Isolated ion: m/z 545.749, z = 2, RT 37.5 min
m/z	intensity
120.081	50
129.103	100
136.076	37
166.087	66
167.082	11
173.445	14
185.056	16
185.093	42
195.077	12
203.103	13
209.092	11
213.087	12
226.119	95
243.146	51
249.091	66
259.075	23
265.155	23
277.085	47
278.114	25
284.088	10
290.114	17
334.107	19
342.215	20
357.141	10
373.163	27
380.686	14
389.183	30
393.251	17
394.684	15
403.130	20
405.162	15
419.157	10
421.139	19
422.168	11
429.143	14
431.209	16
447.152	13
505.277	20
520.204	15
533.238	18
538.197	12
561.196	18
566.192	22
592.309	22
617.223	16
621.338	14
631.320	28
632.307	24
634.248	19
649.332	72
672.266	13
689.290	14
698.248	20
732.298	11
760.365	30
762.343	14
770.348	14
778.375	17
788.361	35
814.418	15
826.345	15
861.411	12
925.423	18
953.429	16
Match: M[Oxidation]EGSYNKVF (prob. 0.99)
Mods: oxidation on M1
Elemental formula: C48H71N11O16S
Share of listed intensity explained: 40%
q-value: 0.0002
Protein: 26S proteasome non-ATPase regulatory subunit 8 (PSMD8, P48556)
Protein positions: 237-245
Organism: Homo sapiens
Precursor neutral mass: 1089.483 Da
Residues whose order the peaks leave open: M1-E2, Y5-N6
Peak assignments: y1 at 166.087; y2 at 265.155; y3 at 393.251; y7 at 814.418; b2 at 277.085; b3 at 334.107; b4 at 421.139; b6 at 698.248; b7 at 826.345; b8 at 925.423; b2-CH4SO at 213.087; b2-H2O at 259.075; b4-CH4SO at 357.141; b4-H2O at 403.130; b5-CH4SO at 520.204; b5-H2O at 566.192; b6-CH4SO at 634.248; b7-CH4SO at 762.343; b7-NH3 2+ at 405.162; b8-CH4SO at 861.411; a2 at 249.091; int. NKV at 342.215; int. GSYN at 422.168; int. YNKV at 505.277; F immonium at 120.081; Y immonium at 136.076

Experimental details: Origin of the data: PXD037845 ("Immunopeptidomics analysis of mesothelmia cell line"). Source species: Homo sapiens. HLA class I immunopeptidome of a patient-derived epithelioid mesothelioma cell line, explored to find candidate tumor antigens (cancer testis antigens, endogenous retrovirus-derived and modified peptides) for vaccines. HLA-I peptides were immunoprecipitated from one cell line and fractionated into 10 pooled RP-HPLC fractions, each analysed by LC-MS/MS. Measurement was carried out with no protease digestion. Instrument of acquisition: Orbitrap Fusion.